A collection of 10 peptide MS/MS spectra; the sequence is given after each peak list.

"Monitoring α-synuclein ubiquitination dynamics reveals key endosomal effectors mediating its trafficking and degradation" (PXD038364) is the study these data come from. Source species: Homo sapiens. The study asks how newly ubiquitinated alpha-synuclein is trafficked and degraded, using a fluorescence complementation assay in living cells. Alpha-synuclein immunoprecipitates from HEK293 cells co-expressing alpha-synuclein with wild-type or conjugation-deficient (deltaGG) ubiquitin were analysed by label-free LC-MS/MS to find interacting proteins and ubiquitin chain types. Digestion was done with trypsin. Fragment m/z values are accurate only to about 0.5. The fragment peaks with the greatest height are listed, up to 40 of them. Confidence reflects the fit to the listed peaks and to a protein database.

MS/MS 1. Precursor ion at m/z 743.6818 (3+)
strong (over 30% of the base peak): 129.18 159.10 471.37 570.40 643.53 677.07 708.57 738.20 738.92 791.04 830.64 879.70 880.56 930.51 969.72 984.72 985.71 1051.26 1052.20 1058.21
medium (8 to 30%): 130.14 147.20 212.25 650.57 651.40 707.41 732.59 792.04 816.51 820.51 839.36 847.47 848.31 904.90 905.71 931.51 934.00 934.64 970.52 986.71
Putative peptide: KYEDIC[+125.0477]PSTHNMDVPNIK
Assignment confidence: 90%
Interpreted peaks: 129.18 -> y1-18, 147.20 -> y1, 471.37 -> y4, 570.40 -> y5, 650.57 -> b10^2, 677.07 -> y12^2, 707.41 -> b11^2, 791.04 -> y13^2, 816.51 -> y7, 830.64 -> b13^2, 847.47 -> y14^2, 879.70 -> b14^2, 904.90 -> y15^2, 930.51 -> y8, 931.51 -> y8 M+1, 969.72 -> y16^2, 1051.26 -> y17^2

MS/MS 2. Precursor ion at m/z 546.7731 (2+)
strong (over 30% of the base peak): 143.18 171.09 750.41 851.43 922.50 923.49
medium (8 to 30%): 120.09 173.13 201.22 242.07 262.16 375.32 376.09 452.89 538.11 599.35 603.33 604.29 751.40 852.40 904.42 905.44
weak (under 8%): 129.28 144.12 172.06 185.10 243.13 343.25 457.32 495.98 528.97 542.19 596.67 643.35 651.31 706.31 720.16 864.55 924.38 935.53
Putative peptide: GLATFC[+125.0477]LDK
Assignment confidence: 90%
Interpreted peaks: 120.09 -> imm(F), 129.28 -> y1-18, 143.18 -> a2, 171.09 -> b2, 242.07 -> b3, 262.16 -> y2, 343.25 -> b4, 375.32 -> y3, 376.09 -> y5^2, 452.89 -> y7-18^2, 538.11 -> prec-18^2, 603.33 -> y4, 604.29 -> y4 M+1, 750.41 -> y5, 751.40 -> y5 M+1, 851.43 -> y6, 852.40 -> y6 M+1, 904.42 -> y7-18, 922.50 -> y7, 923.49 -> y7 M+1

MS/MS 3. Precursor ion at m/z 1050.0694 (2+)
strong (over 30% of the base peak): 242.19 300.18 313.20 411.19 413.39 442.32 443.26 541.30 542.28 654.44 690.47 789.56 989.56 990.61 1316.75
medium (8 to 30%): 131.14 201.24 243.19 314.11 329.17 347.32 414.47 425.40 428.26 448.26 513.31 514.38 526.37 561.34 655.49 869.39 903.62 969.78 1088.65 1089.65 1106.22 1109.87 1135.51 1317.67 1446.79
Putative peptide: LQAEVLEC[+125.0477]VSLVELTSLK
Assignment confidence: 90%
From protein: Adenine phosphoribosyltransferase (APRT, P07741)
Position in protein: 146-163
Species: Homo sapiens
Interpreted peaks: 242.19 -> b2, 313.20 -> b3, 329.17 -> y3-18, 347.32 -> y3, 442.32 -> b4, 443.26 -> b4 M+1, 448.26 -> y4, 513.31 -> a5, 541.30 -> b5, 561.34 -> y5, 654.44 -> b6, 655.49 -> b6 M+1, 690.47 -> y6, 789.56 -> y7, 989.56 -> y9, 990.61 -> y9 M+1, 1088.65 -> y10, 1089.65 -> y10 M+1, 1316.75 -> y11, 1317.67 -> y11 M+1

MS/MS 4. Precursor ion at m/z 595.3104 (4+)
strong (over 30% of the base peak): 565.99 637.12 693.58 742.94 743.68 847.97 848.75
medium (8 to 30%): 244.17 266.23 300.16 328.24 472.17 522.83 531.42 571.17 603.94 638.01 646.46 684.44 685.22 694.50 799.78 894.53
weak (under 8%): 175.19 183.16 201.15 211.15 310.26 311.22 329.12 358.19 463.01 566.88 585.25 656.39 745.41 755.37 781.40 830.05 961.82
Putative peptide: VC[+125.0477]ENIPIVLC[+125.0477]GNKVDIKDR
Assignment confidence: 90%
From protein: GTP-binding nuclear protein Ran (RAN, P62826)
Position in protein: 111-129
Species: Homo sapiens
Interpreted peaks: 175.19 -> y1, 266.23 -> y4^2, 300.16 -> a2, 310.26 -> b2-18, 328.24 -> b2, 463.01 -> y11^3, 522.83 -> y9^2, 531.42 -> y4, 565.99 -> y14^3, 571.17 -> b4, 637.12 -> y10^2, 646.46 -> y5, 656.39 -> a5, 684.44 -> b5 or y11-18^2, 693.58 -> y11^2, 742.94 -> y12^2, 745.41 -> y6, 781.40 -> b6, 799.78 -> y13^2, 847.97 -> y14^2, 894.53 -> b7, 961.82 -> y16^2

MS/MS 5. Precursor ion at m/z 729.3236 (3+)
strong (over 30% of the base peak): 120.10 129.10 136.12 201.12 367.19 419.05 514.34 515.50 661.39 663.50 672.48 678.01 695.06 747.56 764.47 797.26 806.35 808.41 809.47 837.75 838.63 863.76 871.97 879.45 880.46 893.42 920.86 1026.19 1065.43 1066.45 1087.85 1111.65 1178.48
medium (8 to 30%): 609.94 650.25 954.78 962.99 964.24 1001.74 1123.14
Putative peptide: KYGETANEC[+125.0477]GEAFFFYGK
Assignment confidence: 90%
From protein: Nuclear autoantigenic sperm protein (NASP, P49321)
Position in protein: 76-93
Species: Homo sapiens
Interpreted peaks: 120.10 -> imm(F), 129.10 -> y1-18, 136.12 -> imm(Y), 367.19 -> y3, 514.34 -> y4, 650.25 -> b6, 661.39 -> y5, 764.47 -> b7, 808.41 -> y6, 809.47 -> y6 M+1, 879.45 -> y7, 880.46 -> y7 M+1, 893.42 -> b8, 1065.43 -> y9, 1066.45 -> y9 M+1, 1178.48 -> b10

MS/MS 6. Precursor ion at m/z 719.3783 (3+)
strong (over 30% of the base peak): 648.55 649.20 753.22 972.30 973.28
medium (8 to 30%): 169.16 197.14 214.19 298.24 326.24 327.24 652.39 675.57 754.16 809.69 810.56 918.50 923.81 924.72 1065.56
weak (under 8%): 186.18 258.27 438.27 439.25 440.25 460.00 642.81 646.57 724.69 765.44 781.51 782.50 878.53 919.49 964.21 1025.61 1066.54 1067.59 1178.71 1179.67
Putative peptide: VNPC[+125.0477]IGGVILFHETLYQK
Assignment confidence: 90%
From protein: Fructose-bisphosphate aldolase A (ALDOA, P04075)
Position in protein: 70-87
Species: Homo sapiens
Interpreted peaks: 186.18 -> a2, 197.14 -> b2-17, 214.19 -> b2, 258.27 -> y2-17, 438.27 -> y3, 460.00 -> y7^2, 646.57 -> y10^2, 648.55 -> y16^3, 652.39 -> y5 or b5, 724.69 -> y12^2, 753.22 -> y13^2 or b13^2, 781.51 -> y6, 782.50 -> y6 M+1, 809.69 -> y14^2, 918.50 -> y7, 919.49 -> y7 M+1, 923.81 -> y15^2, 972.30 -> y16^2, 1065.56 -> y8, 1066.54 -> y8 M+1, 1178.71 -> y9, 1179.67 -> y9 M+1

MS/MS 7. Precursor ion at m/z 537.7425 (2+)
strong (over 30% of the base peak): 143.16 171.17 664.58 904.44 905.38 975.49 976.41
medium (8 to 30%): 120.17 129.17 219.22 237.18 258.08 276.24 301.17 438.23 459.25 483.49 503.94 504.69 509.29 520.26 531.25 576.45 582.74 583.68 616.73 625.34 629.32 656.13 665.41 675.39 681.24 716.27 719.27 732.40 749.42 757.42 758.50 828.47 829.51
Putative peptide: VAGDC[+125.0477]LDEK
Assignment confidence: 90%
From protein: Leucine-rich repeat-containing protein 59 (LRRC59, Q96AG4)
Position in protein: 127-135
Species: Homo sapiens
Interpreted peaks: 129.17 -> y1-18, 143.16 -> a2, 171.17 -> b2, 276.24 -> y2, 732.40 -> y5, 904.44 -> y7, 905.38 -> y7 M+1, 975.49 -> y8, 976.41 -> y8 M+1

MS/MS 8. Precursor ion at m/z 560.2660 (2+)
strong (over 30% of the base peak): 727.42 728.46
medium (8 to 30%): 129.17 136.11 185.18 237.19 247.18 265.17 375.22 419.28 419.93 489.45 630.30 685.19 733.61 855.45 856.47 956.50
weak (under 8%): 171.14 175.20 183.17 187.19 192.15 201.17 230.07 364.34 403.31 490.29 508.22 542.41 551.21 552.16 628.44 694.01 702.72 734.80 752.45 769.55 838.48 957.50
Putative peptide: YTQPNIC[+125.0477]R
Assignment confidence: 90%
From protein: DNA replication licensing factor MCM6 (MCM6, Q14566)
Position in protein: 174-181
Species: Homo sapiens
Interpreted peaks: 175.20 -> y1, 237.19 -> a2, 247.18 -> b2-18, 265.17 -> b2, 364.34 -> y5^2, 375.22 -> b3-18, 403.31 -> y2, 490.29 -> b4, 551.21 -> prec-18^2, 630.30 -> y4, 727.42 -> y5, 728.46 -> y5 M+1, 838.48 -> y6-17, 855.45 -> y6, 856.47 -> y6 M+1, 956.50 -> y7, 957.50 -> y7 M+1

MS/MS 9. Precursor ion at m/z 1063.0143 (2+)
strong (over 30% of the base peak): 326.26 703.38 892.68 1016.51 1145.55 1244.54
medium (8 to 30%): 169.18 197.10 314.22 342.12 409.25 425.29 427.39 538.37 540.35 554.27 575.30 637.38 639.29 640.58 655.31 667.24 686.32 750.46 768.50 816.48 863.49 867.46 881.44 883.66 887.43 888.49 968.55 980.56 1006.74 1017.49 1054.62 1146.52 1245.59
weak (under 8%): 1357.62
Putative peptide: IC[+125.0477]PVETLVEEAIQC[+125.0477]AEK
Assignment confidence: 90%
From protein: Enoyl-CoA hydratase, mitochondrial (ECHS1, P30084)
Position in protein: 212-228
Species: Homo sapiens
Interpreted peaks: 314.22 -> a2, 342.12 -> b2, 538.37 -> b4, 575.30 -> y4, 639.29 -> a5, 667.24 -> b5, 686.32 -> y5-17, 703.38 -> y5, 750.46 -> b6-18, 768.50 -> b6, 816.48 -> y6, 863.49 -> b7-18, 881.44 -> b7, 883.66 -> y15-18^2, 887.43 -> y7, 888.49 -> y7 M+1, 892.68 -> y15^2, 980.56 -> b8, 1006.74 -> y16^2, 1016.51 -> y8, 1017.49 -> y8 M+1, 1145.55 -> y9, 1146.52 -> y9 M+1, 1244.54 -> y10, 1245.59 -> y10 M+1, 1357.62 -> y11

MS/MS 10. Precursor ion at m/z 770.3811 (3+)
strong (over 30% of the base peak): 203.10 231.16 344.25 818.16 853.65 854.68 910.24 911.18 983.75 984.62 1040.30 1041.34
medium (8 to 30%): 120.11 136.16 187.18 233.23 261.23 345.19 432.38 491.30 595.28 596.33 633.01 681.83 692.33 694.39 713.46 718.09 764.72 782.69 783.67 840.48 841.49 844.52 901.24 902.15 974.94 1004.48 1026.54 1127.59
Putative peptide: TELFIAAEGIHTGQFVYC[+125.0477]GK
Assignment confidence: 90%
From protein: Large ribosomal subunit protein uL2 (RPL8, P62917)
Position in protein: 73-92
Species: Homo sapiens
Interpreted peaks: 120.11 -> imm(F), 136.16 -> imm(Y), 187.18 -> y2-17, 203.10 -> a2, 231.16 -> b2, 344.25 -> b3, 432.38 -> y3, 491.30 -> b4, 595.28 -> y4, 633.01 -> y10^2, 694.39 -> y5, 718.09 -> y12^2, 764.72 -> prec-18^3, 782.69 -> y13^2, 818.16 -> y14^2, 841.49 -> y6, 844.52 -> y15-18^2, 853.65 -> y15^2, 901.24 -> y16-18^2, 910.24 -> y16^2, 983.75 -> y17^2, 1026.54 -> y8, 1040.30 -> y18^2, 1127.59 -> y9